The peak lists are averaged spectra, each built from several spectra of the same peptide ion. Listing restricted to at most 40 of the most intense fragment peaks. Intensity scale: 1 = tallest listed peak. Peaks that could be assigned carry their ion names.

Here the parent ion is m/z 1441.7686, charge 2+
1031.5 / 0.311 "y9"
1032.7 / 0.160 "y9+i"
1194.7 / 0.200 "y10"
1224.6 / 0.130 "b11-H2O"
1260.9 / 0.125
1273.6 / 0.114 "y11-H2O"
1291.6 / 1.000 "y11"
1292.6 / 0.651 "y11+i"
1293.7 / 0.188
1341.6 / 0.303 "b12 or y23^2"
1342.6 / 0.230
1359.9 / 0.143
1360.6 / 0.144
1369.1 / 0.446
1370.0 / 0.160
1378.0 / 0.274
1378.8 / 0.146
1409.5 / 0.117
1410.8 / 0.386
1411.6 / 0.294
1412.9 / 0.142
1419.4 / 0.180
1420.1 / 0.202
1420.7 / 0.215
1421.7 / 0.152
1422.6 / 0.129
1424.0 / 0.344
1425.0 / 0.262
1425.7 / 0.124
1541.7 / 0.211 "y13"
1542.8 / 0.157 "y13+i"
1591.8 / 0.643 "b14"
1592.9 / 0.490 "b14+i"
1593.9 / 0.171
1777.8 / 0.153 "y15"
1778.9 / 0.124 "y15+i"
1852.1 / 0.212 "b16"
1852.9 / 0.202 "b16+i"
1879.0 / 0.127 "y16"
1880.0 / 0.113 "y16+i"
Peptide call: ISIVVETVYTHVLHPYPTQITQSEK (90%)
Mods: none
Calculated monoisotopic mass: 2881.5226 Da
Cleavages seen: 6 of 24
Protein: Dolichyl-diphosphooligosaccharide--protein glycosyltransferase subunit 1 (Rpn1, P07153)
Protein's organism: Rattus norvegicus
Stretches of unproven order: I1-Y9, H11-V12, L13-H14, P17-K25

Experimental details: This one is from Rattus norvegicus. The experiment used CID for fragmentation. MS2 resolution: low (0.5 m/z tolerance).